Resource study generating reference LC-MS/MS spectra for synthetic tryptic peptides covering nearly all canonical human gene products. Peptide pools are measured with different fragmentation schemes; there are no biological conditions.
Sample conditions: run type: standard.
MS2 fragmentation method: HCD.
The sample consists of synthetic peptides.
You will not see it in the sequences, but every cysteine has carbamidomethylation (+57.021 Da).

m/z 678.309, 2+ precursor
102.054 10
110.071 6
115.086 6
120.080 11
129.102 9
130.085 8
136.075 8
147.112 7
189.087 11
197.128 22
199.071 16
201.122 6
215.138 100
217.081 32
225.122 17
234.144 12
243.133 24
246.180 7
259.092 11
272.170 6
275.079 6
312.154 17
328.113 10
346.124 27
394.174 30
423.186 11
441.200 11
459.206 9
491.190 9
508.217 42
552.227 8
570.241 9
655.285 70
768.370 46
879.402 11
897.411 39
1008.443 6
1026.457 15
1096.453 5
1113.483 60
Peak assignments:
m/z 147.11: y1
m/z 234.14: y2
m/z 394.17: y3
m/z 508.22: y4
m/z 655.29: y5
m/z 768.37: y6
m/z 897.41: y7
m/z 1026.46: y8
m/z 1113.48: y9
m/z 243.13: b2
m/z 459.21: b4
m/z 129.10: y1-H2O
m/z 130.09: y1-NH3
m/z 491.19: y4-NH3
m/z 879.40: y7-H2O
m/z 1008.44: y8-H2O
m/z 1096.45: y9-NH3
m/z 225.12: b2-H2O
m/z 312.15: b3-H2O
m/z 441.20: b4-H2O
m/z 570.24: b5-H2O
m/z 102.05: a1
m/z 215.14: a2
m/z 189.09: internal SE-CO
m/z 199.07: internal SE-H2O
m/z 201.12: internal LS
m/z 217.08: internal SE
m/z 259.09: internal EE
m/z 275.08: internal NC
m/z 328.11: internal SEE-H2O
m/z 346.12: internal SEE
m/z 120.08: F immonium
Assignment: ELSEELFNCSK
How sure: 99%
Formula: C57H90N14O22S; Share of listed intensity explained: 91%; Residues whose order the peaks leave open: E1-L2